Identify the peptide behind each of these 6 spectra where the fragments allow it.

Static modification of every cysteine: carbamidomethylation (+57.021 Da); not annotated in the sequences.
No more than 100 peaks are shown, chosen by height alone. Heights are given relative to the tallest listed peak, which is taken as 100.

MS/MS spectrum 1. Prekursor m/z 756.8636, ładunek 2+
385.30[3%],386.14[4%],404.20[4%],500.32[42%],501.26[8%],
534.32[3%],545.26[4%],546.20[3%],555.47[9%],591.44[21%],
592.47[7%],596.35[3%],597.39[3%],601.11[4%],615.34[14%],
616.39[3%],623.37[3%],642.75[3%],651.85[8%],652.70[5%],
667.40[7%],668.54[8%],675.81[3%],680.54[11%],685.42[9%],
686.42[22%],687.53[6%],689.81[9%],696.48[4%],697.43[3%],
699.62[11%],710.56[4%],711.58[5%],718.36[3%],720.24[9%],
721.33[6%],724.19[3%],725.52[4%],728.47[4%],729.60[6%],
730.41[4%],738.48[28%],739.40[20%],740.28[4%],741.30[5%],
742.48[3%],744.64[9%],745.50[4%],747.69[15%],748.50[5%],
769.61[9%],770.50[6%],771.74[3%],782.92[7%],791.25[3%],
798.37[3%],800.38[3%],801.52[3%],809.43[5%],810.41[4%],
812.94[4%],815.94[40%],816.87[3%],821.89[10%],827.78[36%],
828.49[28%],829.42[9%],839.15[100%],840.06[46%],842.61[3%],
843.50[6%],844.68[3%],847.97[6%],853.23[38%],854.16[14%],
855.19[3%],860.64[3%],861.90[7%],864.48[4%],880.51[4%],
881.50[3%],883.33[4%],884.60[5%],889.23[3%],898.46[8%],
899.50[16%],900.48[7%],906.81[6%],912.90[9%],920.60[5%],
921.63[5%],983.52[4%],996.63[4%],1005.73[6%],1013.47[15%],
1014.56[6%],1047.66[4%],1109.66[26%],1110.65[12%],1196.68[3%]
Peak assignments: {"500.32": "y4", "828.49": "y8", "738.48": "b8-H2O", "1109.66": "y11", "686.42": "y6", "899.50": "y9", "1013.47": "b11", "615.34": "y5", "699.62": "y14 2+", "555.47": "y11 2+", "829.42": "y8 M+1", "685.42": "b7", "501.26": "b5", "898.46": "b10", "900.48": "y9 M+1", "667.40": "b7-H2O", "687.53": "y6 M+1", "1014.56": "b11 M+1", "809.43": "b9-H2O", "386.14": "b4-H2O", "880.51": "b10-H2O", "404.20": "b4", "616.39": "y5 M+1", "596.35": "b6-H2O", "385.30": "y3-H2O", "1196.68": "y12"}
Candidate: N(+0.98)SNSPLAAAADPLDR
Confidence in the match: 80%
Also possible: NSN(+0.98)SPLAAAADPLDR, probability 20%
Source protein: Uncharacterized protein (CHLRE_14g630847v5, A8IUU3)
Residues: 114-128
Neutral mass: 1511.713 Da

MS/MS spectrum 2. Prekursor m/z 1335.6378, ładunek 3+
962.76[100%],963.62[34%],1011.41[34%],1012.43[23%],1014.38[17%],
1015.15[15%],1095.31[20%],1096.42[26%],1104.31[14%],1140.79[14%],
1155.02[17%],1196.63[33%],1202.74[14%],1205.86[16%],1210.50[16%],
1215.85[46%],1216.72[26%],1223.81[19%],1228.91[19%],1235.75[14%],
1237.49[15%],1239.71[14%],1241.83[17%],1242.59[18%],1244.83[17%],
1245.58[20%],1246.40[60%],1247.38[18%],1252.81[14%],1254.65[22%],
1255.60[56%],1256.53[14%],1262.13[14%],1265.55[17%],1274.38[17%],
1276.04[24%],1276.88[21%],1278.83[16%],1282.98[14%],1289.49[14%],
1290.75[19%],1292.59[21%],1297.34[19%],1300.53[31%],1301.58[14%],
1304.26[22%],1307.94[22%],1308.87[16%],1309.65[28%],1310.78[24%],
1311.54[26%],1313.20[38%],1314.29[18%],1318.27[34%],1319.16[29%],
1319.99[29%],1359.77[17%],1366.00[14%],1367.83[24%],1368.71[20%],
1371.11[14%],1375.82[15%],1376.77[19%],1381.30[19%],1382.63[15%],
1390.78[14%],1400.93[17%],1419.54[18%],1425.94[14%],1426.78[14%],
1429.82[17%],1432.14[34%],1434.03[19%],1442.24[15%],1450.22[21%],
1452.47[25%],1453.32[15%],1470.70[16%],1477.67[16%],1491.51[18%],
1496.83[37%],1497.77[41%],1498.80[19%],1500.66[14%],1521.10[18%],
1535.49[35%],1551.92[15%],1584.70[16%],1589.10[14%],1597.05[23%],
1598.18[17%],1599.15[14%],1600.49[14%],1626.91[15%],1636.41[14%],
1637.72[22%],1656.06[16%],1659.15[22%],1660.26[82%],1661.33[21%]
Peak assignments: -
Candidate: unidentified
Neutral mass: 4003.892 Da

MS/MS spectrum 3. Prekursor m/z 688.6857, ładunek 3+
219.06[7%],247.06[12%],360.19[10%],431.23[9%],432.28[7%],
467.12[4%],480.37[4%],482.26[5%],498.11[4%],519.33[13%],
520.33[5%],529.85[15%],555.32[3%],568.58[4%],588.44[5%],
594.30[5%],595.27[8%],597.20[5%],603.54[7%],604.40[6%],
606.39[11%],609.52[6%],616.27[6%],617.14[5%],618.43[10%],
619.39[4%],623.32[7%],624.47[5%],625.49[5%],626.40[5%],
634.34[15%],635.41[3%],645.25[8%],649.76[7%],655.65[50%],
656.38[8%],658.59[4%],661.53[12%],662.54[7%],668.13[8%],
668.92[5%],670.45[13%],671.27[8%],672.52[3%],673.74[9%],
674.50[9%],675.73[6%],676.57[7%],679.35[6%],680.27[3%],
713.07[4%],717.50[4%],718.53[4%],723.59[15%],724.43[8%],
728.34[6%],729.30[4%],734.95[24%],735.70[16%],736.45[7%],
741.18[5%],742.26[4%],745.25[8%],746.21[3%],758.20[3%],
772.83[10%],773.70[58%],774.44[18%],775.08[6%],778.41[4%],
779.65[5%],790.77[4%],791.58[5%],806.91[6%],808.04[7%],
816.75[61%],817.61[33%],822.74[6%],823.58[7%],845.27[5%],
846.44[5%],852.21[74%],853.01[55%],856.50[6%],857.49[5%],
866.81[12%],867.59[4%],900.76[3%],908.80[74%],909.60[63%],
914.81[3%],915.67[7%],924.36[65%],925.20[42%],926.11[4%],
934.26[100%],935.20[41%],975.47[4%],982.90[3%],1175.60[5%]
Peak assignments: {"934.26": "y17 2+", "816.75": "b16 2+", "655.65": "y18 3+", "723.59": "b14 2+", "519.33": "y4", "618.43": "y5", "772.83": "b15 2+", "673.74": "b13 2+", "645.25": "y11 2+", "520.33": "y4 M+1", "588.44": "y10 2+", "1175.60": "y10", "717.50": "y6", "619.39": "y5 M+1"}
Candidate: VPPTDAGHLSLEEVVSWAR with an M+1 precursor
Confidence in the match: 85%
Also possible: something unlisted, probability 15%
Matched intensity: 23%
Bond coverage: 8 of 18
Source protein: ShKT domain-containing protein (CHLRE_04g218500v5, A0A2K3DU29)
Residues: 321-339
Neutral mass: 2063.035 Da (M+1 peak)

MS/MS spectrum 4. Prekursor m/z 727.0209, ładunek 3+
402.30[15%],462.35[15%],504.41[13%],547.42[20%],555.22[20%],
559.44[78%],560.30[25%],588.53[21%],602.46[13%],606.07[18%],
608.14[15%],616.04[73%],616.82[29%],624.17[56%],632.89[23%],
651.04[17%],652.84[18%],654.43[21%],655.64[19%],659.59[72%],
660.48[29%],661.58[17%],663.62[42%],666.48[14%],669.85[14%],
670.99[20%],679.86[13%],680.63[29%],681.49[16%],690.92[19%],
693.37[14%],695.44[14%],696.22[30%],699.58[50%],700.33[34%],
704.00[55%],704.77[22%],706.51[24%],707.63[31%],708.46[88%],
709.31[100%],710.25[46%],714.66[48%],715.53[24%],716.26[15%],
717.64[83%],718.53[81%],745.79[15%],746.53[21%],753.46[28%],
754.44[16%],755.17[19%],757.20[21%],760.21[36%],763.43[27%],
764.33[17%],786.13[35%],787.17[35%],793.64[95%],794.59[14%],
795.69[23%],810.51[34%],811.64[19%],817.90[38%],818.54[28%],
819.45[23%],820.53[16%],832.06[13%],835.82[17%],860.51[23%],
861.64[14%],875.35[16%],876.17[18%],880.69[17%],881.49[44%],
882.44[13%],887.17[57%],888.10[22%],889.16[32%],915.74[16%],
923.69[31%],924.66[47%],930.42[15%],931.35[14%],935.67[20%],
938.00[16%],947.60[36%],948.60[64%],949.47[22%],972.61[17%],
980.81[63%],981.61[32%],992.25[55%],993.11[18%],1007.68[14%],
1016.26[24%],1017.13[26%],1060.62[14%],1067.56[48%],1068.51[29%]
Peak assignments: {"559.44": "b10 2+", "616.04": "b11 2+", "980.81": "b18 2+", "947.60": "y9", "760.21": "b14 2+", "763.43": "b7", "1016.26": "b19 2+", "860.51": "y8 or b8", "588.53": "y5", "746.53": "y7", "764.33": "b7 M+1", "402.30": "y4", "1060.62": "y10"}
Candidate: RGFAGCNPQELSNSAWALAK with an M+2 precursor
Confidence in the match: 95%
Matched intensity: 15%
Bond coverage: 9 of 19
Neutral mass: 2178.041 Da (M+2 peak)

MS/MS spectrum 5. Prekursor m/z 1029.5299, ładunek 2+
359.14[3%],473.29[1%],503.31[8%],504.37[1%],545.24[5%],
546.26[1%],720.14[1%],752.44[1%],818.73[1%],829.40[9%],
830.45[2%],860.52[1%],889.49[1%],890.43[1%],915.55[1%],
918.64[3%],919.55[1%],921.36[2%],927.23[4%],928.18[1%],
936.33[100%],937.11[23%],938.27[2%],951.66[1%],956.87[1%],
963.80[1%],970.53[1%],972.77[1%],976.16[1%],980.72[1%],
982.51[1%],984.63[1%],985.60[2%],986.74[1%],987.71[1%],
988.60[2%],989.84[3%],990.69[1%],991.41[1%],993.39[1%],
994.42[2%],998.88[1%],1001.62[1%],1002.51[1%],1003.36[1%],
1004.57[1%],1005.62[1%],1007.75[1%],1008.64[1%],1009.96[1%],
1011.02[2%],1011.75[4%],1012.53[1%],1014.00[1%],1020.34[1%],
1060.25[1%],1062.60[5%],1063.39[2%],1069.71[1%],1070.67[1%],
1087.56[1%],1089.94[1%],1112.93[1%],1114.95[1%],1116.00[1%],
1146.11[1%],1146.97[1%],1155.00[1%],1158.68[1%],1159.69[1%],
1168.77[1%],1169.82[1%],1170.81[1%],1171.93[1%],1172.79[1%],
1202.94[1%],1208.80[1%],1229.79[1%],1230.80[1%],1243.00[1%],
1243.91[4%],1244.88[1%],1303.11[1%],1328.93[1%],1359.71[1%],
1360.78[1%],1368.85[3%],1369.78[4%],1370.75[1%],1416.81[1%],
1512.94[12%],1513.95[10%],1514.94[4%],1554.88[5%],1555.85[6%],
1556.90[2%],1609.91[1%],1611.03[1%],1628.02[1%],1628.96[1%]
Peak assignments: {"936.33": "y19 2+", "1512.94": "y16", "1513.95": "y16 M+1", "503.31": "y5", "1555.85": "b16 M+1", "1554.88": "b16", "545.24": "b5", "927.23": "y19-H2O 2+", "504.37": "y5 M+1", "546.26": "b5 M+1"}
Candidate: ADSRDPSVAAVVASLDASLGR with an M+1 precursor
Confidence in the match: 90%
Matched intensity: 52%
Bond coverage: 3 of 20
Source protein: Argonaute-like protein (CHLRE_16g689647v5, A0A2K3CW87)
Residues: 792-812
Neutral mass: 2057.045 Da (M+1 peak)

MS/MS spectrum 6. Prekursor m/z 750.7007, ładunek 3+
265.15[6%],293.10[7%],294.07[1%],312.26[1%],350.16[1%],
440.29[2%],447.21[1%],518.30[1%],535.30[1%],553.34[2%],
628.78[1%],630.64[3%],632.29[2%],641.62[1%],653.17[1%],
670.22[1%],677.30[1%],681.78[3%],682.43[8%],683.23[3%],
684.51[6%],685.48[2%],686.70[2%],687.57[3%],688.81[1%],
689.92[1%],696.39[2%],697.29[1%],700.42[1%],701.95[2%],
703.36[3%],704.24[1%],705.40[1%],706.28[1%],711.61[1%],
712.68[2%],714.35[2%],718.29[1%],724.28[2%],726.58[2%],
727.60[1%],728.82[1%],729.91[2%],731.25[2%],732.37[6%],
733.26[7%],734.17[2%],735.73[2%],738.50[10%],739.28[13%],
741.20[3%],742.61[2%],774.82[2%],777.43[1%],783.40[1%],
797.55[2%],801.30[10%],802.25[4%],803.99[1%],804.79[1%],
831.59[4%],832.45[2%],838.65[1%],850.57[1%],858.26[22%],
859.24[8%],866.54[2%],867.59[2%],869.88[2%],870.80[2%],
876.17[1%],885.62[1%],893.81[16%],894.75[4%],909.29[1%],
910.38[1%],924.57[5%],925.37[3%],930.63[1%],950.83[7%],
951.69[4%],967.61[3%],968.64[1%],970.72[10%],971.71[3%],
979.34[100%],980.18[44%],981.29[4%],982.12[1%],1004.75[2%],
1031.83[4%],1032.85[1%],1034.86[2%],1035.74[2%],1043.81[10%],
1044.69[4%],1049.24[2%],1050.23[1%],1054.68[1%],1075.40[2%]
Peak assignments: {"979.34": "y17 2+", "858.26": "y14 2+", "893.81": "y15 2+", "801.30": "y13 2+", "1043.81": "y18 2+", "293.10": "b2", "265.15": "a2", "684.51": "y5", "967.61": "y8", "553.34": "y4", "685.48": "y5 M+1", "731.25": "b7-NH3", "797.55": "y6", "968.64": "y8 M+1"}
Candidate: YEGNANVELYEGLLMLQHR with an M+1 precursor
Confidence in the match: 99%
Matched intensity: 42%
Bond coverage: 9 of 18
Source protein: amidophosphoribosyltransferase (CHLRE_05g234638v5, A0A2K3DSL4)
Residues: 89-107
Neutral mass: 2249.080 Da (M+1 peak)

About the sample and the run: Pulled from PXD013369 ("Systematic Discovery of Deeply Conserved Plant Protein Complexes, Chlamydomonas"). The sample was sourced from Chlamydomonas reinhardtii. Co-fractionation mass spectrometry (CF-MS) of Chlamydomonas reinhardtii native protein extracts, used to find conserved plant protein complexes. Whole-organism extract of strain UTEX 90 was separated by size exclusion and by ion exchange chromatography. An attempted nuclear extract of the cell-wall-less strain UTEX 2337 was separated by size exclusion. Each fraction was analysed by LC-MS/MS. Sample conditions: run type: fraction series; strain: UTEX 2337 (cell wall-less); material: whole cells; extract: nuclear extract (CelLytic PN kit); method: size exclusion fractionation (BioSep-SEC-s4000), Orbitrap Fusion; fraction: 34. The proteins underwent trypsin digestion. Low-resolution MS/MS; allow 0.5 m/z on fragment masses.